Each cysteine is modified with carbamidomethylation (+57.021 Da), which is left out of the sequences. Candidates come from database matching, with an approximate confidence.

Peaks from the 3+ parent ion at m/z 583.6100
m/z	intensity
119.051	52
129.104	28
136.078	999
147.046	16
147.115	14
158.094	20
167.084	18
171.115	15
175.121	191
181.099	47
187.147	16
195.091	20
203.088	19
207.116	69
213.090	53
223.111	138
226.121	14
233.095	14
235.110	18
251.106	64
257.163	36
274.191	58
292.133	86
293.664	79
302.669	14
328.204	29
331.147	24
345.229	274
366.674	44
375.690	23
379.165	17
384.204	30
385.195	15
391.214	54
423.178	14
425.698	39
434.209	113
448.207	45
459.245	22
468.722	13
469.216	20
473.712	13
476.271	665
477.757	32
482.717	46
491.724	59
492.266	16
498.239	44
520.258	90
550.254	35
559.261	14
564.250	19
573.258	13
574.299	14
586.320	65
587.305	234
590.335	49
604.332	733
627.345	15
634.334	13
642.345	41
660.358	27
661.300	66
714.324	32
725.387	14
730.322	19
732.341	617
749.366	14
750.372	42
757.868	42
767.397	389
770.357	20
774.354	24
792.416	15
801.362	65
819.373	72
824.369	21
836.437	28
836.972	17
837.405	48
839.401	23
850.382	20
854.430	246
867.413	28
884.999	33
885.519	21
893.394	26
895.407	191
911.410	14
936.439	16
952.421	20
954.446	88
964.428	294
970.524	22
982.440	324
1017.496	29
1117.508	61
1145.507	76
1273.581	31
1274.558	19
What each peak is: 136.078 [imm(Y)] | 158.094 [y1-NH3+] | 171.115 [AV internal] | 175.121 [y1+] | 203.088 [MA internal] | 207.116 [a2+] | 213.090 [PD internal] | 223.111 [YS-CO internal] | 233.095 [YS-H2O internal] | 235.110 [b2+] | 251.106 [YS internal] | 257.163 [y2-NH3+] | 274.191 [y2+] | 292.133 [YQ internal] | 302.669 [y5++] | 328.204 [y3-NH3+] | 331.147 [QMA internal] | 345.229 [y3+] | 366.674 [b6++] | 375.690 [y6-NH3++] | 379.165 [SYQ internal] | 384.204 [y6++] | 391.214 [b3+] | 423.178 [YQM internal] | 448.207 [b7++] | 459.245 [y4-NH3+] | 476.271 [y4+] | 482.717 [b8-H2O++] | 491.724 [b8++] | 492.266 [a4+] | 498.239 [REPD internal] | 520.258 [b4+] | 564.250 [b9-H2O++] | 573.258 [b9++] | 587.305 [y5-NH3+] | 604.332 [y5+] | 714.324 [b6-H2O+] | 732.341 [b6+] | 750.372 [y6-NH3+] | 757.868 [y12++] | 767.397 [y6+] | 837.405 [y7-NH3+] | 839.401 [y13++] | 854.430 [y7+] | 867.413 [a7+] | 895.407 [b7+] | 954.446 [a8+] | 964.428 [b8-H2O+] | 982.440 [b8+] | 1017.496 [y8+] | 1117.508 [a9+] | 1145.507 [b9+]
ID: AYREPDYSYQMAVR
Est. probability: 0.99
Modified residues: none
Chemical formula: C77H113N21O24S
Calculated mass: 1747.7988 Da
Precursor mass error: +5.3 ppm
Share of listed intensity explained: 83%
Bonds covered: 12 of 13
From protein: Zona pellucida-binding protein 2 (ZPBP2, Q6X784)
Observed mass: 1747.808 Da

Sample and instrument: The origin of the sample is Homo sapiens. Method used for fragmentation: HCD.